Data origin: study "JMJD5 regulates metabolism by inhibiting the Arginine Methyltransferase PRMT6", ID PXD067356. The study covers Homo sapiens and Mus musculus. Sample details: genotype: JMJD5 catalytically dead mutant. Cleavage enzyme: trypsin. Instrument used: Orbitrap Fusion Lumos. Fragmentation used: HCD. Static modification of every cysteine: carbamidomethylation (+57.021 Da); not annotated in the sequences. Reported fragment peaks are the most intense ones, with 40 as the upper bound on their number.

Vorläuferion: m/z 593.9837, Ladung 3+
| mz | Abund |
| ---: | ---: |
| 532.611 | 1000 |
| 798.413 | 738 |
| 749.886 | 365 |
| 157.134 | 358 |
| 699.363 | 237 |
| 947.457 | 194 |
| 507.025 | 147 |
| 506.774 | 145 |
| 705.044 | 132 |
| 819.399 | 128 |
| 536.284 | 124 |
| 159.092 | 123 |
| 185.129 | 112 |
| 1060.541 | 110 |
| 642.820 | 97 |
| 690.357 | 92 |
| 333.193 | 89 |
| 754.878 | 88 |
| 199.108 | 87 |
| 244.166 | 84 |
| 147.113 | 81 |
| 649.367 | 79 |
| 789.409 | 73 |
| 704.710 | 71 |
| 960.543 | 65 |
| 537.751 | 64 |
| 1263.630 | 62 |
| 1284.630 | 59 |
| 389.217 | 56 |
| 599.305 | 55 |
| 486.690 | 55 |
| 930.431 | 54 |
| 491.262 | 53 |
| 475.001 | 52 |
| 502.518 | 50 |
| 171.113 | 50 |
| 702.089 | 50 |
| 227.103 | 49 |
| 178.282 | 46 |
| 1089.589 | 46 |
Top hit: ALPTLSHIQEAQSAWK
Chance of being right: 99%
PTMs: none; Error: -1.3 ppm; From protein: Probable splicing factor YJU2B (YJU2B, P13994); Location: 162-177; Organism: Homo sapiens
Identified fragments: 532.611 y14^3; 798.413 y14^2; 749.886 y13^2; 157.134 a2; 699.363 y12^2; 947.457 y8; 819.399 y7; 536.284 internal PTLSH; 159.092 imm. W; 185.129 b2; 1060.541 y9; 642.820 y11^2; 690.357 y6; 333.193 y2; 199.108 internal PT; 147.113 y1; 649.367 internal PTLSHI; 789.409 y14-H2O^2; 1284.630 y11; 599.305 y10^2; 930.431 y8-NH3; 491.262 y4; 171.113 internal PT-CO